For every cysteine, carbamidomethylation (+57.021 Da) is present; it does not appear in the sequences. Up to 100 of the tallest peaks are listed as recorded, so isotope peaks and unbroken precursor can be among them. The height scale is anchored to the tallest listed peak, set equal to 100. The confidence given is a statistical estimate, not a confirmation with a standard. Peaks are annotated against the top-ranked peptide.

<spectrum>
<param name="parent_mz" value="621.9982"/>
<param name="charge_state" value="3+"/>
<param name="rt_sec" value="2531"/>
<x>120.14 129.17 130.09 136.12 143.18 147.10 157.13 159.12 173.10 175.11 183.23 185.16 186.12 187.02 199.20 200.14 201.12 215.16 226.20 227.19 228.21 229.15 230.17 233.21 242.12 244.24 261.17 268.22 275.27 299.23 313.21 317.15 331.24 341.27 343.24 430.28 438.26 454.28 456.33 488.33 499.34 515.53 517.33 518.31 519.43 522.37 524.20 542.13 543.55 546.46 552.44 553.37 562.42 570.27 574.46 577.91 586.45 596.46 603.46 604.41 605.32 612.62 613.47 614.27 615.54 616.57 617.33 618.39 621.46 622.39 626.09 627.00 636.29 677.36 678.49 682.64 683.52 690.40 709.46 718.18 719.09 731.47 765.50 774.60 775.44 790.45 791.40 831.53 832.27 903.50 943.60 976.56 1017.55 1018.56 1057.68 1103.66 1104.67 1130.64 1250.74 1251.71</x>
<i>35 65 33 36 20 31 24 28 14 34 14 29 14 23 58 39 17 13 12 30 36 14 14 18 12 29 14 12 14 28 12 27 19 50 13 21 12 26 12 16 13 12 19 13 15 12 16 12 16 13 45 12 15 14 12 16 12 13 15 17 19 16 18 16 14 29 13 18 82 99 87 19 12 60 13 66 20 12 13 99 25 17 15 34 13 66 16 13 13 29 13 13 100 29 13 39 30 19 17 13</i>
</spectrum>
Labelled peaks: y1 at 147.10 | y2 at 275.27 | y4 at 488.33 | y6 at 731.47 | y10 at 1103.66 | y10^2+ at 552.44 | y11 at 1250.74 | y11^2+ at 626.09 | y12^2+ at 682.64 | y13^2+ at 718.18 | y14^2+ at 774.60 | y15^2+ at 831.53 | b3 at 317.15 | b4 at 430.28 | y1-H2O at 129.17 | a2 at 175.11 | Imm-F at 120.14 | y10 M+1 at 1104.67 | y11 M+1 at 1251.71
Candidate: DSNLALFGSDLDKNVKK (secure, 99%)
Mods: none | Molecular formula: C81H134N22O28 | Theoretical neutral mass: 1862.9738 Da | Precursor mass error: -0.5 ppm | Share of listed intensity explained: 28% | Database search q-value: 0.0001 | Source protein: Gelsolin-like domain-containing protein (A0A913XRH3) | Location: 17-33 | Measured neutral mass: 1862.973 Da

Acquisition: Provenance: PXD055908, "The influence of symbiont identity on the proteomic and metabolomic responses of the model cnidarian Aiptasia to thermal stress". The sample material stems from Exaiptasia diaphana. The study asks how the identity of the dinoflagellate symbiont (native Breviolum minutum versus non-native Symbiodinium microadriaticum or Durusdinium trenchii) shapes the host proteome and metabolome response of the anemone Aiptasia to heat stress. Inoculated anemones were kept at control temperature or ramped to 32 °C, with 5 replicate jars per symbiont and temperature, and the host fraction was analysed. Experimental condition: material: host tissue fraction (symbionts removed). Proteins were subjected to digestion with trypsin. MS instrument: Orbitrap Fusion Lumos | fragmentation: HCD. Fragments were measured at unit resolution, so match them within 0.5 m/z.